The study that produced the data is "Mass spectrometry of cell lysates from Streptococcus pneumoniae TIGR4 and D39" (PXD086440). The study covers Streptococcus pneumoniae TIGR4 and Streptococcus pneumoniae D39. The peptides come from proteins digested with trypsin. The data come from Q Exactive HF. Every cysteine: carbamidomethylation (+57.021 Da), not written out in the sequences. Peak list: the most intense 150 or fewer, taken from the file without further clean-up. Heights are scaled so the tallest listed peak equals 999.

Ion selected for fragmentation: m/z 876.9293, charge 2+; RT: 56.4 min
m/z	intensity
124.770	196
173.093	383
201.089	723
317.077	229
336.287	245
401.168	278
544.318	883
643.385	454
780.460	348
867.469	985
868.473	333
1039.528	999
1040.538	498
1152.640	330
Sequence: AEIDGDIGDSHVGLQAR [0.90]
PTMs: none
Calculated monoisotopic mass: 1751.8438 Da
Intensity explained: 85%
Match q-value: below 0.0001
Precursor neutral mass: 1751.844 Da
Order taken from the database: A1-E2, I3-I7, G8-D9, G13-R17
Assignments: 544.318 [y5] | 643.385 [y6] | 780.460 [y7] | 867.469 [y8] | 1039.528 [y10] | 201.089 [b2] | 173.093 [a2] | 401.168 [int IDGD] | 868.473 [y8+i] | 1040.538 [y10+i]